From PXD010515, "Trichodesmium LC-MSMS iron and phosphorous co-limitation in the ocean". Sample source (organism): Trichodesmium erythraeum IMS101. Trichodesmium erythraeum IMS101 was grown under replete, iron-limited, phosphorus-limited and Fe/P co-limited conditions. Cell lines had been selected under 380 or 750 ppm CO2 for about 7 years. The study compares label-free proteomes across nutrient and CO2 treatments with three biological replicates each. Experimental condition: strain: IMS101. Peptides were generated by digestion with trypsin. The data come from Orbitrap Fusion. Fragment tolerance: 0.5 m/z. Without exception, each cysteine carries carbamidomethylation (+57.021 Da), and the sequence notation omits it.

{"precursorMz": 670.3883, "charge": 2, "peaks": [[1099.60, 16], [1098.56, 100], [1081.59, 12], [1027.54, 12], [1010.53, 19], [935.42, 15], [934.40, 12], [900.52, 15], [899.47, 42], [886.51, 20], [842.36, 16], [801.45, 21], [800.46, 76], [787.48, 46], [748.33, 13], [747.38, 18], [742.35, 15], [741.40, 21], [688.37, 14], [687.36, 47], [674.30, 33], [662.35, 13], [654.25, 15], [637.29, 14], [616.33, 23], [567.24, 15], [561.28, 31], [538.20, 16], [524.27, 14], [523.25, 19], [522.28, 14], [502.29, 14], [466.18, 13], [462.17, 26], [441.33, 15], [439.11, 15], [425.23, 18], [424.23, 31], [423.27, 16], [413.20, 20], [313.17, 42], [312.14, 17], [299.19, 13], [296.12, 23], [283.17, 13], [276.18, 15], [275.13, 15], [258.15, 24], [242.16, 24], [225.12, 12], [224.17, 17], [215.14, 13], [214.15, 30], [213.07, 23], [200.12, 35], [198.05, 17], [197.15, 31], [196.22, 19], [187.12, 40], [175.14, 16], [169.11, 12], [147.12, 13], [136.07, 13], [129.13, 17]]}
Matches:
1. QLAQVLANNLQK, 0.99
Chemical formula: C58H102N18O18
Calculated monoisotopic mass: 1338.7619 Da
Error: +0.1 ppm
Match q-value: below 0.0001
Taxon: Trichodesmium erythraeum
Residues whose order the peaks leave open: Q1-L2, N9-L10
Peak labels: 129.13 -> y1-18; 147.12 -> y1; 214.15 -> a2; 224.17 -> b2-18; 242.16 -> b2; 258.15 -> y2-17; 275.13 -> y2; 296.12 -> b3-17; 313.17 -> b3; 413.20 -> a4; 423.27 -> b4-18; 424.23 -> b4-17; 441.33 -> b4; 502.29 -> y4; 522.28 -> b5-18; 523.25 -> b5-17; 616.33 -> y5; 687.36 -> y6; 688.37 -> y6 iso1; 800.46 -> y7; 801.45 -> y7 iso1; 899.47 -> y8; 900.52 -> y8 iso1; 934.40 -> b9-18; 935.42 -> b9-17; 1010.53 -> y9-17; 1027.54 -> y9; 1081.59 -> y10-17; 1098.56 -> y10; 1099.60 -> y10 iso1